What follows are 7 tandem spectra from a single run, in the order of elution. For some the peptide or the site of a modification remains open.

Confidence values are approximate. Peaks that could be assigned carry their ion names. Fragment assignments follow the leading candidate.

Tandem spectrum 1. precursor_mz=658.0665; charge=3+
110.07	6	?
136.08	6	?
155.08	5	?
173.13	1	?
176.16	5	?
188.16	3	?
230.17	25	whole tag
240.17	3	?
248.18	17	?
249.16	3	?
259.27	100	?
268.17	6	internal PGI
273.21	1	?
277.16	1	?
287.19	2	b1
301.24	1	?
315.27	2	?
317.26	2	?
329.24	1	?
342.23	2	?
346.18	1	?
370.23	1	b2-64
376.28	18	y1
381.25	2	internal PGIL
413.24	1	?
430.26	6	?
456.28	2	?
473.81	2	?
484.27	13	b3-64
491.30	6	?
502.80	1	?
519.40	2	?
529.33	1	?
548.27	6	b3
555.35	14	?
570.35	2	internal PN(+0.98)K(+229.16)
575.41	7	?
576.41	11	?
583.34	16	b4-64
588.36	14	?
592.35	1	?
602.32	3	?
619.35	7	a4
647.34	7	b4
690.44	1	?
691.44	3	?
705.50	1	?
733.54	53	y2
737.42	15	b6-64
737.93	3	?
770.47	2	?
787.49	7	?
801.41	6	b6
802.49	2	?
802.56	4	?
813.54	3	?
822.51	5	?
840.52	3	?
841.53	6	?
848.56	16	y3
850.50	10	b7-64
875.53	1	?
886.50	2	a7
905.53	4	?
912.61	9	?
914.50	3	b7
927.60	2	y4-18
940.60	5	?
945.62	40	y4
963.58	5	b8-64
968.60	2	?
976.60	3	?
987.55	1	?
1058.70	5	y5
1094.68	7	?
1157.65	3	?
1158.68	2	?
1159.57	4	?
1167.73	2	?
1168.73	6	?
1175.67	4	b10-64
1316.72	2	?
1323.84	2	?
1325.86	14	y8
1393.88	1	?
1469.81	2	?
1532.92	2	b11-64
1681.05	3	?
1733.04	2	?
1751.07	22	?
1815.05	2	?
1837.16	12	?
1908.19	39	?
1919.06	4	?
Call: (+229.16)-GM(+15.99)NVPGILPN(+0.98)K(+229.16)K(+229.16) (confidence 99%)

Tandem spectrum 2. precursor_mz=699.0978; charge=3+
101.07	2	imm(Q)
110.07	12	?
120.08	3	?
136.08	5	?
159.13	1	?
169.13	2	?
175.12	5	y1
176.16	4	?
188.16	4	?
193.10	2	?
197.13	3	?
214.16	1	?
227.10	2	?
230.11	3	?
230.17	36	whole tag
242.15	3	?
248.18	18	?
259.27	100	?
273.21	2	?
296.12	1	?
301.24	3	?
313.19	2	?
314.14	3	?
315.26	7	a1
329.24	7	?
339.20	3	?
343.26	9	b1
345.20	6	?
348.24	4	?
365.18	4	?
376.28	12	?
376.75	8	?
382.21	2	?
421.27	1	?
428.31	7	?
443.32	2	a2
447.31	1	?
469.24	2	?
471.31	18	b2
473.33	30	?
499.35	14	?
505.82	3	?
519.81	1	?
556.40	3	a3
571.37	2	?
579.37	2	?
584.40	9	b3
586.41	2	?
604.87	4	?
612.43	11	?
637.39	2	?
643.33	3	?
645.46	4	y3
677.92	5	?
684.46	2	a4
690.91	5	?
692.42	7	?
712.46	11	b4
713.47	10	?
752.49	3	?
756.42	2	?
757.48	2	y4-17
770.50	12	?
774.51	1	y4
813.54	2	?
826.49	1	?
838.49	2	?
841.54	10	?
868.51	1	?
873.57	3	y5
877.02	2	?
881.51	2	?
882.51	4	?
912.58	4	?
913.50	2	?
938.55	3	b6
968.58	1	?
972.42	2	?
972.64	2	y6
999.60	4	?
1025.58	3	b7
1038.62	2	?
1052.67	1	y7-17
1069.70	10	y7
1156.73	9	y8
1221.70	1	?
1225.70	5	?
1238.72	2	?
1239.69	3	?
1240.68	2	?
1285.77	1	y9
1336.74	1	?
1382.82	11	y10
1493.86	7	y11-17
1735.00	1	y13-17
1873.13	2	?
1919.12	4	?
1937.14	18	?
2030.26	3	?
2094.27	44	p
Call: (+229.16)-LQIQPESPVVELK(+229.16)R at M+1 (confidence 99%)

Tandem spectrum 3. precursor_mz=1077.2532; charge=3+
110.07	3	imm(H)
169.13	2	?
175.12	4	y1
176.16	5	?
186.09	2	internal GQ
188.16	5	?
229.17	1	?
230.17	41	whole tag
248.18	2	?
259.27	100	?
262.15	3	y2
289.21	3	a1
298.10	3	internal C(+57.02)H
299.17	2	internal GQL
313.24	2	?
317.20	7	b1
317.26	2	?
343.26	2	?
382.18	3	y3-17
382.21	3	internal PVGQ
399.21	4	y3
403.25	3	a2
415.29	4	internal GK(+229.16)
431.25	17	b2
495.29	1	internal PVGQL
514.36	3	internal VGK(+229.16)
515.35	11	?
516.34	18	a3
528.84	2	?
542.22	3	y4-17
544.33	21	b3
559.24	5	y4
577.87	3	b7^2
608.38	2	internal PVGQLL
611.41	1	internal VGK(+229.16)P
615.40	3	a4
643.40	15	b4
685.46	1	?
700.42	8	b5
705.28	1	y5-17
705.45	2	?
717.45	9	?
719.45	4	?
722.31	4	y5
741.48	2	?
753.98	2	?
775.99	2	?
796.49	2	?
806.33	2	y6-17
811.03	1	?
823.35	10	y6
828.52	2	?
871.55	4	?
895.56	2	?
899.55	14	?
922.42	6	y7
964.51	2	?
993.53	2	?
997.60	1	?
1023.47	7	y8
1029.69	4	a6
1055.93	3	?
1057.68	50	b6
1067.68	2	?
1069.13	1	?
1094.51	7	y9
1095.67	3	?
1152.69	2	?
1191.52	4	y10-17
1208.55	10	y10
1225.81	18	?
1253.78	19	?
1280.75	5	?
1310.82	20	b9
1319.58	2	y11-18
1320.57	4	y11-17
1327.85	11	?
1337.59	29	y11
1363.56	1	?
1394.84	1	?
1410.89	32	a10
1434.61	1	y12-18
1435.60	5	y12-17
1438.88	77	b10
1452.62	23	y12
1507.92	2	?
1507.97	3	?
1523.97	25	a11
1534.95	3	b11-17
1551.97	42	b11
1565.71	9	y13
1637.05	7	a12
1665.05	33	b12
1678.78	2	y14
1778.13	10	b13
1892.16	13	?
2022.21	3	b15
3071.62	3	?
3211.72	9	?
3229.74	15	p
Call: (+229.16)-SNIVGK(+229.16)PVGQLLLN(+0.98)ENATVTYC(+57.02)HSR (confidence 99%)

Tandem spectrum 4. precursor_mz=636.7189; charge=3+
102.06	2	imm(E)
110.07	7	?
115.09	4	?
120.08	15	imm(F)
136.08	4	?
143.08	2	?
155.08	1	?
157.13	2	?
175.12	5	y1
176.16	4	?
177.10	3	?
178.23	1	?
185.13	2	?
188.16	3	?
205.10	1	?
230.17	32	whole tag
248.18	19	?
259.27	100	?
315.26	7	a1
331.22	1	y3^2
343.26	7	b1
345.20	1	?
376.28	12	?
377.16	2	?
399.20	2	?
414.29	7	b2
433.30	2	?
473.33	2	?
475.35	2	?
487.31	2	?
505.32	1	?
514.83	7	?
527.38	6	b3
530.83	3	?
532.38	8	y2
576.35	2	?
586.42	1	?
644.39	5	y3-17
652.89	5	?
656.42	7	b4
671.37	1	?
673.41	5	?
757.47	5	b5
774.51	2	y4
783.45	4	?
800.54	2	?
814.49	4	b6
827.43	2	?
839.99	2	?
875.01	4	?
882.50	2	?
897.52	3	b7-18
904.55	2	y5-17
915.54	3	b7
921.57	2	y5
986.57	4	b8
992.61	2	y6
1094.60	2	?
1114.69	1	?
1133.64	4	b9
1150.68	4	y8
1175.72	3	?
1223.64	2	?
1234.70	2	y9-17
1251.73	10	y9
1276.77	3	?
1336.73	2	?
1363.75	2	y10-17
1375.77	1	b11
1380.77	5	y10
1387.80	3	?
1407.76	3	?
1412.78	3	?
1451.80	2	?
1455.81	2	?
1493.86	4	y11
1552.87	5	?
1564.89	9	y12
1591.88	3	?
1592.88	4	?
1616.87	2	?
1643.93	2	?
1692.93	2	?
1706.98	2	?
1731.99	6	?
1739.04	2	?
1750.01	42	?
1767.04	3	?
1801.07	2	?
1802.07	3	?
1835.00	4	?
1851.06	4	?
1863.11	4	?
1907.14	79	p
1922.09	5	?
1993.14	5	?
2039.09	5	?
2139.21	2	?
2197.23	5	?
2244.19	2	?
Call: (+229.16)-LALETGTAFIEK(+229.16)R at M+1 (confidence 99%)

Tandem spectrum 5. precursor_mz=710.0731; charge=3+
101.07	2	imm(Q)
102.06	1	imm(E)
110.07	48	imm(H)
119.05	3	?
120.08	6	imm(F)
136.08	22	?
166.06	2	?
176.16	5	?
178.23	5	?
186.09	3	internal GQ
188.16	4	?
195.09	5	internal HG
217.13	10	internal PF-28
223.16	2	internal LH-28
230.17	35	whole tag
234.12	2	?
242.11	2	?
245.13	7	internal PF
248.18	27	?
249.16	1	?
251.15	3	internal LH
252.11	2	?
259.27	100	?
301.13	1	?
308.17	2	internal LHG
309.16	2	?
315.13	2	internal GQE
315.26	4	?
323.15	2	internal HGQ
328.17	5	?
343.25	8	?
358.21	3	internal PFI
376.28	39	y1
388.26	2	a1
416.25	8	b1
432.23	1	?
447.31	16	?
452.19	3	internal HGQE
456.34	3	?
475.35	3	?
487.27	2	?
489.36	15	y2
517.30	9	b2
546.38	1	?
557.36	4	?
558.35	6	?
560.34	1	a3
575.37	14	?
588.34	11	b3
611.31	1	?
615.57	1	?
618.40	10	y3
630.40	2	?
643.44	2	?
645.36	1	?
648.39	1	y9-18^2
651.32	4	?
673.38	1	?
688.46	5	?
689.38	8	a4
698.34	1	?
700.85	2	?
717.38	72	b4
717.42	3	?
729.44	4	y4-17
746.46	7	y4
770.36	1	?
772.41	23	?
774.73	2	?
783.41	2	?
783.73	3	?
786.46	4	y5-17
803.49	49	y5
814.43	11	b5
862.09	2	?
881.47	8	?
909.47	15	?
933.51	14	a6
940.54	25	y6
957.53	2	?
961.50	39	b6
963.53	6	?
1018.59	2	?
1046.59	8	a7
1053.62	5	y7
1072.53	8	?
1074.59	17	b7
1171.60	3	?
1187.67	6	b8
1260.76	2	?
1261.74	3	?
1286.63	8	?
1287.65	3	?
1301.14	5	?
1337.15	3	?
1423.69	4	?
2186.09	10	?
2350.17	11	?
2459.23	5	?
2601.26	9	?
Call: (+229.16)-WTAEPFILHGQEIK(+229.16) at M+1 (confidence 99%)

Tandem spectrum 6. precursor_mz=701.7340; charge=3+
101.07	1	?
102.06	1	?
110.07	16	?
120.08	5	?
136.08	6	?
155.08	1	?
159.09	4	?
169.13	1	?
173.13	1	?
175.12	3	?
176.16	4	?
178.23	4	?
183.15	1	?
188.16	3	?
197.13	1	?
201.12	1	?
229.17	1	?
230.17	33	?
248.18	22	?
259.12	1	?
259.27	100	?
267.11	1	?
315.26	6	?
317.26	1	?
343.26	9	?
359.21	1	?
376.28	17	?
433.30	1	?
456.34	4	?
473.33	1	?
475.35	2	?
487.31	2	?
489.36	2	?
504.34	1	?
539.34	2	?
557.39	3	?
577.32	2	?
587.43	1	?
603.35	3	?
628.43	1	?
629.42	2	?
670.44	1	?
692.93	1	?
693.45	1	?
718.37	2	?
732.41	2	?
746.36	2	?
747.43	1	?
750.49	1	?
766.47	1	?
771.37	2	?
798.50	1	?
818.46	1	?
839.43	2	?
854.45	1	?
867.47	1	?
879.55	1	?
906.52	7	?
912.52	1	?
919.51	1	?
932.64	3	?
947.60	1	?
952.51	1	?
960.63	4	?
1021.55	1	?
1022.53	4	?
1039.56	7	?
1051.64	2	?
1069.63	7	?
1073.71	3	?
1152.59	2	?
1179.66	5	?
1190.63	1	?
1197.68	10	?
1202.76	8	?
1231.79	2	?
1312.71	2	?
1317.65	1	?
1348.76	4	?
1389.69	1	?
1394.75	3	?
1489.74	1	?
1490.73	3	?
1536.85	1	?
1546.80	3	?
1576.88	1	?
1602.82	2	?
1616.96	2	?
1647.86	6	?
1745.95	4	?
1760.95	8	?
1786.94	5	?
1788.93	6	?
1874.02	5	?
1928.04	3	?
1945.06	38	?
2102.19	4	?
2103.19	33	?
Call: no peptide assigned

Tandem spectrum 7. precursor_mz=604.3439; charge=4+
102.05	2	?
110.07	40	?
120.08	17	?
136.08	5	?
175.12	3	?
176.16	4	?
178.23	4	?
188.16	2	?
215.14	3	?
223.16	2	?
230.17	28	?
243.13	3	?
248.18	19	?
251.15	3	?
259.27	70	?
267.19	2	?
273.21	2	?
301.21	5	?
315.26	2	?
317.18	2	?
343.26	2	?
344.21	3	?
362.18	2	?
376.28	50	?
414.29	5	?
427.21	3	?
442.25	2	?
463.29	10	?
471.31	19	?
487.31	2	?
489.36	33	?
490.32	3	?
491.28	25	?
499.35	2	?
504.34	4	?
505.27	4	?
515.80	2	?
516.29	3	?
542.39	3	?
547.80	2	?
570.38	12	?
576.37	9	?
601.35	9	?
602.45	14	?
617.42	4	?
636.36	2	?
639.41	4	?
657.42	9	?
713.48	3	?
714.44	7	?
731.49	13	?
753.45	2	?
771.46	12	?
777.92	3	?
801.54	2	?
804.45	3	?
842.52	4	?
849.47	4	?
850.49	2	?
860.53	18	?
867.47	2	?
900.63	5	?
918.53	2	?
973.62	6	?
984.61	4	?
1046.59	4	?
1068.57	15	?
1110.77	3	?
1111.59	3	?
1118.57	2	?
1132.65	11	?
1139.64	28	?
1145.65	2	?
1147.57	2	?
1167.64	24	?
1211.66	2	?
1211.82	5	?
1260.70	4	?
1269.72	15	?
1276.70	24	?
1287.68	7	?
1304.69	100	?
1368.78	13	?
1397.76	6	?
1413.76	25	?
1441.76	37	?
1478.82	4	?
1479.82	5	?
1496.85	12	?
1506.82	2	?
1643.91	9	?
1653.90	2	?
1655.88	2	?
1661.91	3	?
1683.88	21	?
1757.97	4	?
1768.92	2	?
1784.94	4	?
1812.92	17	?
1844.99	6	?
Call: no reliable match

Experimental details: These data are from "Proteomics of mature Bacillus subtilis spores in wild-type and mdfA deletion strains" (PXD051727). In terms of species, the sample is from Bacillus subtilis PY79. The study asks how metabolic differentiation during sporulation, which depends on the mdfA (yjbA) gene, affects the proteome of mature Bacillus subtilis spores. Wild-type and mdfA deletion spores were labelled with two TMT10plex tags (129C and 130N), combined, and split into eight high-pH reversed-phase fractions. Sample conditions: strain: PY79; material: mature spores; extract: high pH reversed-phase peptide fraction; fraction: 6. The proteins had been digested by trypsin. Instrument for these spectra: Orbitrap Fusion.